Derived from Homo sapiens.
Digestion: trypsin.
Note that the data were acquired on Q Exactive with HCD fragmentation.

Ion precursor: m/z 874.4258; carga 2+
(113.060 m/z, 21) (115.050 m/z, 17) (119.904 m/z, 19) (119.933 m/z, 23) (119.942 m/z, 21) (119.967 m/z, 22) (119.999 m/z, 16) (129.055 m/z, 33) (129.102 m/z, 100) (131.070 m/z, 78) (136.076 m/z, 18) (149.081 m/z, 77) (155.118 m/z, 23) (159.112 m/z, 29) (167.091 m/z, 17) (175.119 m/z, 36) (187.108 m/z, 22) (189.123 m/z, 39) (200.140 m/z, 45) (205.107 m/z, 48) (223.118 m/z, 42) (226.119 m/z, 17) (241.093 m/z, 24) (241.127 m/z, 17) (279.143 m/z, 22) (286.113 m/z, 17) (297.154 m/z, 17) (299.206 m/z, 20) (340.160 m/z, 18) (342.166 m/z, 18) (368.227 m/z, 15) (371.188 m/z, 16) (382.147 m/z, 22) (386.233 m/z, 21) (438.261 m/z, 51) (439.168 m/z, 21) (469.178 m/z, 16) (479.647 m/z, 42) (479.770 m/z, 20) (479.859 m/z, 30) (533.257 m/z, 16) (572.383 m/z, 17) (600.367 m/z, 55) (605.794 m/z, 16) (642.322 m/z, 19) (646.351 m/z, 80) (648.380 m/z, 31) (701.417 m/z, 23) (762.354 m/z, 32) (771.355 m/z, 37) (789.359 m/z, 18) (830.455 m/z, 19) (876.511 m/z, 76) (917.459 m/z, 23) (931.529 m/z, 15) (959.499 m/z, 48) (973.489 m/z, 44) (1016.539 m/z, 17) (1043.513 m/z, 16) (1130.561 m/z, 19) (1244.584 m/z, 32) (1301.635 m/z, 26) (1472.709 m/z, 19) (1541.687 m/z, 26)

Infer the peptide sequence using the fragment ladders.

Taking the precursor at m/z 874.4258 with its charge of 2+, we get a neutral mass of 1746.837 Da.

The b ions, taken from the N-terminus, build up from a proton (1.007):
b? 299.206: +298.199 = a gap, not read here
b? 386.233: +87.027 = S
b? 600.367: +214.134 = possibly L/I + T
b? 701.417: +101.050 = T
b? 830.455: +129.038 = E
b? 959.499: +129.044 = E
b? 1016.539: +57.040 = G
b? 1301.635: +285.096 = a gap, not read here
b? 1472.709: +171.074 = possibly G + N
Remainder from the last b ion to MH+ minus water: 257.12 = possibly A + W, or E + K

These singly charged ions give only part of the sequence: (298.199 Da)S(214.134 Da)TEEG(285.096 Da)(171.074 Da)(257.12 Da).

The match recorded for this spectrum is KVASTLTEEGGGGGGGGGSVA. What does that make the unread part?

298.199 = KVA (calculated 298.200)
214.134 = TL (calculated 214.132)
285.096 = GGGGG (calculated 285.107)
171.074 = GGG (calculated 171.064)
257.12 = SVA (calculated 257.138)
Whole peptide: calculated 1746.838 Da, measured 1746.837.

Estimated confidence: confident, 99%
Fragment matches:
189.123 → y2
299.206 → b3
368.227 → b4-H2O
386.233 → b4
600.367 → b6
642.322 → b15-H2O^2
701.417 → b7
771.355 → b19-H2O^2
789.359 → y12
830.455 → b8
959.499 → b9
1016.539 → b10
1130.561 → b12
1301.635 → b15
1472.709 → b18